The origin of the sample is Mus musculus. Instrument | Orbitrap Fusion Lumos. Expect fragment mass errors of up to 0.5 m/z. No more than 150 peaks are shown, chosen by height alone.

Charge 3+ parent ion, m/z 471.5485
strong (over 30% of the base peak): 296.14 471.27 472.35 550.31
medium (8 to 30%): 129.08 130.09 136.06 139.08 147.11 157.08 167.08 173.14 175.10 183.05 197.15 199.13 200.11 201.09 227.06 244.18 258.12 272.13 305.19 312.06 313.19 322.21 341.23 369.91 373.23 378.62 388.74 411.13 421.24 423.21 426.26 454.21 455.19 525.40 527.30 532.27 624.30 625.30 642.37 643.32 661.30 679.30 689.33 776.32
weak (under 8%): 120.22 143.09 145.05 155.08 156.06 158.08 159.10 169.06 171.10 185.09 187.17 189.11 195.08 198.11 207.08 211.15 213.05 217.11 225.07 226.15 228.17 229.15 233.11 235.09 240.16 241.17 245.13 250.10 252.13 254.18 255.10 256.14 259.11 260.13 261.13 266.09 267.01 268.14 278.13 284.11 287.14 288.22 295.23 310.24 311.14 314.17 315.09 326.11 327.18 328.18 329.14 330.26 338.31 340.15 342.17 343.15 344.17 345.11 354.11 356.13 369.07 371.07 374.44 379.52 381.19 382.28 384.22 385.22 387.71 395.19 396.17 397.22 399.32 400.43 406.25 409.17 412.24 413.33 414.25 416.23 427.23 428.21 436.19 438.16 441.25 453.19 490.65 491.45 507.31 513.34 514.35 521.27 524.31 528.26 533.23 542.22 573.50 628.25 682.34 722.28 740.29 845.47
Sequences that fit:
* GSAQESLDTIS(ph)PK (50%)
* GSAQES(ph)LDTISPK (40%)
Source protein: Microtubule-associated protein 2 (Map2, P20357)
Position in protein: 598-610
Labelled peaks, assuming the first: 145.05 is b2, 147.11 is y1, 244.18 is y2, 313.19 is y3-H3PO4 or y5^2, 411.13 is y3, 426.26 is y4-H3PO4, 524.31 is y4, 550.31 is y10-H3PO4^2, 625.30 is y5, 740.29 is y6